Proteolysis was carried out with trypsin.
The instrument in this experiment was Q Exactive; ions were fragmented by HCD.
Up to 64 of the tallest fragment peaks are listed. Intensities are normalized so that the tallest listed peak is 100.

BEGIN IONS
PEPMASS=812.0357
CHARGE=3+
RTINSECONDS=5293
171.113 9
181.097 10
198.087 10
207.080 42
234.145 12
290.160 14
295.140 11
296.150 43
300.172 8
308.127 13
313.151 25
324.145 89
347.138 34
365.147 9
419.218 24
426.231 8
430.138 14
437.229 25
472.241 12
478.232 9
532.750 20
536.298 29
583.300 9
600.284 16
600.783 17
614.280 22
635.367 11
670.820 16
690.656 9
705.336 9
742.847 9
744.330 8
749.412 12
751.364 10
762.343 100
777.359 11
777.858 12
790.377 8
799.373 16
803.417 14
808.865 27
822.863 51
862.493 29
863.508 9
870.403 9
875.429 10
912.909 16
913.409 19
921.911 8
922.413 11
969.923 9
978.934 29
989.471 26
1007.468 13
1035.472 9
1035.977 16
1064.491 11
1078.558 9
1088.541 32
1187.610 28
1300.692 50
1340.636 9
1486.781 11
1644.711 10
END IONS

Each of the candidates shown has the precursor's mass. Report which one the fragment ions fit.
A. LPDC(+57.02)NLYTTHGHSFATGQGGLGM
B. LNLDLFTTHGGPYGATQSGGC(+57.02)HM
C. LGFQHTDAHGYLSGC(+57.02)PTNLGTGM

LGFQHTDAHGYLSGC(+57.02)PTNLGTGM, listed as C.

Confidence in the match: 99%
Annotated peaks: 207.080 y2, 308.127 y3, 365.147 y4, 478.232 y5, 790.377 y8, 171.113 b2, 583.300 b5, 799.373 b7, 870.403 b8, 1007.468 b9, 1064.491 b10, 532.750 b10++, 614.280 b11++, 1340.636 b12, 670.820 b12++, 742.847 b14++, 1644.711 b15, 822.863 b15++, 921.911 b17++, 978.934 b18++, 1035.472 b19++, 347.138 y4-H2O, 300.172 b3-H2O, 705.336 b13-H2O++, 912.909 b17-H2O++, 913.409 b17-NH3++, 969.923 b18-H2O++, 295.140 internal PTN-H2O, 313.151 internal PTN, 426.231 internal PTNL, 922.413 b17++ iso1, 1035.977 b19++ iso1